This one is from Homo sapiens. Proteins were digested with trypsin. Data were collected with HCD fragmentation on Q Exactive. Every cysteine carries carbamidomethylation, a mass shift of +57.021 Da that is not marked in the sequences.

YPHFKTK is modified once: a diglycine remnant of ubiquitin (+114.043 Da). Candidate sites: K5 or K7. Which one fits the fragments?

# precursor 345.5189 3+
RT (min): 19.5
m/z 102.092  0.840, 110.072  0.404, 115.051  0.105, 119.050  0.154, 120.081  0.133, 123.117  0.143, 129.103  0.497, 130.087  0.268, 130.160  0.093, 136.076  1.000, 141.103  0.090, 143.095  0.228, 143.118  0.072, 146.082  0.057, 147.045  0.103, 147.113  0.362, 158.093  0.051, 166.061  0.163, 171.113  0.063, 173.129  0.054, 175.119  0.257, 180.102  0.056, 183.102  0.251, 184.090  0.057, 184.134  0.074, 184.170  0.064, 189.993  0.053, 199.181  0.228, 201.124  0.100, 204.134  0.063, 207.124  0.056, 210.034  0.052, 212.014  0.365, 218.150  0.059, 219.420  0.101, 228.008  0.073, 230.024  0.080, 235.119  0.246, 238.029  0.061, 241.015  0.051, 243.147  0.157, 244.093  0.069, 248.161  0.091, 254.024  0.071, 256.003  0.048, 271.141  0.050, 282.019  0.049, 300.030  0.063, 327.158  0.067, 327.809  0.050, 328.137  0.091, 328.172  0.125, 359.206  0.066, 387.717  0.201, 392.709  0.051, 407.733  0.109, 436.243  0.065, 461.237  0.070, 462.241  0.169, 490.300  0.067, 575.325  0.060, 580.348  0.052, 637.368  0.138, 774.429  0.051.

Modification site K5, peptide YPHFK(gg)TK. ion(s): y1 at 147.113 and y2 at 248.161 | fits: K5 | does not fit: K7.

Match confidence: secure
Assigned peaks:
- 147.11: y1
- 248.16: y2
- 490.30: y3
- 637.37: y4
- 774.43: y5
- 387.72: y5 2+
- 436.24: y6 2+
- 129.10: y1-H2O
- 130.09: y1-NH3
- 110.07: immonium H
- 120.08: immonium F
- 136.08: immonium Y